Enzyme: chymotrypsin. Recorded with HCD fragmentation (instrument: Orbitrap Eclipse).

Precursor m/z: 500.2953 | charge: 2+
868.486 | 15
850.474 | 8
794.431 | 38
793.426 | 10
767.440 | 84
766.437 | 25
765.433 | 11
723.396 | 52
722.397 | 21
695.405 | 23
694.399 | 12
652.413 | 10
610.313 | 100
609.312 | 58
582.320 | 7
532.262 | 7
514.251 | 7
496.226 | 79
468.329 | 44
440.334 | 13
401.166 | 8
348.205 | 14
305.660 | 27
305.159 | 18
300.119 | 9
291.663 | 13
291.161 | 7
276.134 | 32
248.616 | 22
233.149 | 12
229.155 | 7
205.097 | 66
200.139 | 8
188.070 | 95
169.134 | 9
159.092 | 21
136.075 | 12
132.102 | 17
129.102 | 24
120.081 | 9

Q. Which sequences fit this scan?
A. LRVVPSDTL
Confidence in the match: 99%
Alternatives: none in contention

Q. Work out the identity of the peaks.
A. b7 767.440, b4 468.329, y1 132.102, b8 868.486, a4 440.334, y2 233.149, b6 652.413, b8-H2O 850.474, y5-H2O 514.251, y5 532.262

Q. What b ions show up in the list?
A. b4, b6, b7 and b8.

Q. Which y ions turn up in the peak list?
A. y1, y2 and y5.

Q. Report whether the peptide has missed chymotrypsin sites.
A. The number of missed sites is 1: after L1.